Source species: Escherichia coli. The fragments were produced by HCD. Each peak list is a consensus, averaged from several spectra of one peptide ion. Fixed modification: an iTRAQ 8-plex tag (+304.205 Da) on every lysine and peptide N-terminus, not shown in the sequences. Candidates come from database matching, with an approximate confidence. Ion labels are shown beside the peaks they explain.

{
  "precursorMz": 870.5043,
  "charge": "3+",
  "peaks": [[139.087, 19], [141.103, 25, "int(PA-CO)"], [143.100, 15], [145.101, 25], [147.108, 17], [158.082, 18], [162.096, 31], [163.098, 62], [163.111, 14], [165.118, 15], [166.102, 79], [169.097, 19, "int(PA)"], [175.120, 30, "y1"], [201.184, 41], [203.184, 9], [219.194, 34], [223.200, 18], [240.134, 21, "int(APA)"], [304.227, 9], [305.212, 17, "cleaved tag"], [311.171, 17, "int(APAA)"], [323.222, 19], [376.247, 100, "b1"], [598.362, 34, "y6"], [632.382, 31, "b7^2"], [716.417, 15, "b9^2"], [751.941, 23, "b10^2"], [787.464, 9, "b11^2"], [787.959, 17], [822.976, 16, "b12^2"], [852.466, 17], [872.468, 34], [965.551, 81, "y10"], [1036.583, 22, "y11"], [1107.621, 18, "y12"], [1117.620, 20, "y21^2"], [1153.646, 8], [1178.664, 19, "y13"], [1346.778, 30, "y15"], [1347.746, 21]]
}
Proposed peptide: APAKESAPAAAAPAAQPALAAR
Certainty: highly likely
Modified residues: only the fixed ones
Chemical formula: C101[13C]14H193N33[15N]2O33
Monoisotopic mass: 2608.4910 Da
Share of listed intensity explained: 51%
Bond coverage: 8 of 21
Protein: Dihydrolipoyllysine-residue succinyltransferase component of 2-oxoglutarate dehydrogenase complex (sucB, P0AFG6)
Organism: Escherichia coli
Order not fixed by the main ion series: P2-A7, P8-A9, P13-Q16, P17-A21